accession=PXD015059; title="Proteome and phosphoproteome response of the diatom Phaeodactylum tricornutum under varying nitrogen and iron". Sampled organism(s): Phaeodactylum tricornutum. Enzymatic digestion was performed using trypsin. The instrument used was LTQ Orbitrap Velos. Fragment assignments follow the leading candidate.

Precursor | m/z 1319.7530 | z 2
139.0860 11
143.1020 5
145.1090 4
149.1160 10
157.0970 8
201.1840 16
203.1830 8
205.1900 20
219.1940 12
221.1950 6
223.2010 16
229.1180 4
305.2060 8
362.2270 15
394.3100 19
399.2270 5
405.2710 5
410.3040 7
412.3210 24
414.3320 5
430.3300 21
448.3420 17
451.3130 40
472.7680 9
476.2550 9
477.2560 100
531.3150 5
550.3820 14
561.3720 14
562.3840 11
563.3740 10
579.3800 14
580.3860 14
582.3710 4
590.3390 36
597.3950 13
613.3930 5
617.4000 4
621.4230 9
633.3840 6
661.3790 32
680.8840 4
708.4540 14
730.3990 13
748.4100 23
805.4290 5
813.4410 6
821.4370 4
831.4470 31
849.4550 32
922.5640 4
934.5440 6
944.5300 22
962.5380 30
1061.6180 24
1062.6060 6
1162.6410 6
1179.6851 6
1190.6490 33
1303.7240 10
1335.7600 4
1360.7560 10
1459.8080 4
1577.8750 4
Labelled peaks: 451.3130 (y1 +K(itraq8)); 550.3820 (y2 +V); 621.4230 (y3 +A); 708.4540 (y4 +S); 922.5640 (y6 +TL); 1179.6851 (y9 +EGA); 1335.7600 (y11 +GV); 1577.8750 (y13 +EL); 362.2270 (b1 +(itraq8)-G); 477.2560 (b2 +D); 590.3390 (b3 +I); 661.3790 (b4 +A); 748.4100 (b5 +S); 849.4550 (b6 +T); 962.5380 (b7 +I); 1061.6180 (b8 +V); 1190.6490 (b9 +E); 1303.7240 (b10 +L); 1360.7560 (b11 +G); 1459.8080 (b12 +V); 1162.6410 (y9-NH3); 730.3990 (b5-H2O); 831.4470 (b6-H2O); 944.5300 (b7-H2O); 633.3840 (a4); 934.5440 (a7); 157.0970 (internal-GV); 229.1180 (internal-DI)
Putative peptide: (itraq8)-GDIASTIVELGVEGATLSAVK(itraq8)
Estimated confidence: very high, 99%
Modifications: an iTRAQ 8-plex tag on the N-terminus and an iTRAQ 8-plex tag on K21
Chemical formula: C102[13C]14H200N28[15N]2O38
Calculated mass: 2637.5050 Da
Matched intensity: 60%
Bonds covered: 17 of 20
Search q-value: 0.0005
Protein: Pyridine nucleotide-disulfide oxidoreductase domain-containing protein 1 (PTTT1_LOCUS9729, A0A8J9TG59)
Organism: Phaeodactylum tricornutum
Precursor neutral mass: 2637.491 Da
Residues the ladder does not order: E13-A15, T16-L17